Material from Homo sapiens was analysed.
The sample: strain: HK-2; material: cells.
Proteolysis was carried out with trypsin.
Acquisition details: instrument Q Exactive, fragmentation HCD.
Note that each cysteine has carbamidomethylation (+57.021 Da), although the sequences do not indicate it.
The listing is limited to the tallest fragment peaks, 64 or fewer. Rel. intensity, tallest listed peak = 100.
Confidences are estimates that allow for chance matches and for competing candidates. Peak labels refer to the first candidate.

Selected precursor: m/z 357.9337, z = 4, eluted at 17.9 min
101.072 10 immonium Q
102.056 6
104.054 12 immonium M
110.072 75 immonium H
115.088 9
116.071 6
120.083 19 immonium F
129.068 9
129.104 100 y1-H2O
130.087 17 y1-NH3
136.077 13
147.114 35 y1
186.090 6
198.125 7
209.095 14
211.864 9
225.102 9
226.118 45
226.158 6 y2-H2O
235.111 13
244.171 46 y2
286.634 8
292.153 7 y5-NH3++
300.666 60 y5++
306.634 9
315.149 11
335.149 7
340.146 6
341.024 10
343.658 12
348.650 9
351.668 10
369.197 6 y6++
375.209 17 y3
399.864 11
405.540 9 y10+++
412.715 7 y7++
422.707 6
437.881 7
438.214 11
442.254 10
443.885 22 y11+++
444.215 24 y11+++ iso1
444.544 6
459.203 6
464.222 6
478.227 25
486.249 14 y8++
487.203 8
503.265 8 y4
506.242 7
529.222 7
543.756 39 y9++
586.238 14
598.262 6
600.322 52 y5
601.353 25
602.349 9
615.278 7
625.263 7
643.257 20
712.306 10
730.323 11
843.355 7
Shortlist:
#1 VDKDFSHPQMPK	99%
Modified residues: none
Chemical formula: C63H97N17O19S
Share of listed intensity explained: 56%
Bonds covered: 11 of 11
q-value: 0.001
Source protein: T-complex protein 1 subunit epsilon (CCT5, P48643)
Position in protein: 230-241
Specificity: one end was not made by the enzyme